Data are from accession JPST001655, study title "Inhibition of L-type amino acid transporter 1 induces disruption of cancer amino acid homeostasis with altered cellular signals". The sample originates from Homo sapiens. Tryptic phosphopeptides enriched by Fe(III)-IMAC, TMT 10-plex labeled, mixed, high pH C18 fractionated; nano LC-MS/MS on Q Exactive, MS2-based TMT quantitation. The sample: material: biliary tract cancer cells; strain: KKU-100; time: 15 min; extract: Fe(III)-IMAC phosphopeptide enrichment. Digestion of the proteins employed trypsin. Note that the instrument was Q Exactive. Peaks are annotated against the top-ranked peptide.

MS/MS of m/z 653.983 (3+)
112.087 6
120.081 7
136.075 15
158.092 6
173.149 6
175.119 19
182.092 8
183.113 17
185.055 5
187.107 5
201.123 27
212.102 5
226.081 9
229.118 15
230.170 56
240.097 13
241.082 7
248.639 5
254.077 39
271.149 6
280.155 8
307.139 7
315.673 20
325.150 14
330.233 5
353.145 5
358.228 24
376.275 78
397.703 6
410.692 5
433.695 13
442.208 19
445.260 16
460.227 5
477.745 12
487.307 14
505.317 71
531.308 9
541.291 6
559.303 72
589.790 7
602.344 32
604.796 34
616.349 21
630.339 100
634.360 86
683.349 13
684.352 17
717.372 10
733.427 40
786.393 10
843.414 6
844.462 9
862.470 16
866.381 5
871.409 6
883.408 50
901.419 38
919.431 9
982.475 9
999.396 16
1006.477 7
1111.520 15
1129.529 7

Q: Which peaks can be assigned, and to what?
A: 376.28 [y1], 505.32 [y2], 634.36 [y3], 733.43 [y4], 862.47 [y5], 358.23 [b1], 445.26 [b2], 559.30 [b3], 630.34 [b4], 717.37 [b5], 999.40 [b7], 487.31 [y2-H2O], 616.35 [y3-H2O], 844.46 [y5-H2O], 541.29 [b3-H2O], 786.39 [b6-H3PO4], 901.42 [b7-H3PO4], 1129.53 [b9-H3PO4], 330.23 [a1], 531.31 [a3], 602.34 [a4], 201.12 [VE-CO internal], 229.12 [VE internal], 230.17 [whole tag]

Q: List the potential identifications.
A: (+229.16)-QSNASS(+79.97)DVEVEEK(+229.16) [fairly high]; else (+229.16)-QSNAS(+79.97)SDVEVEEK(+229.16) [very low]
Positional isomers that this scan does not fully resolve.

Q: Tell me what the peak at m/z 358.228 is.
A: The signal at m/z 358.228 is annotated b1: the first residue (Q), charge 1+.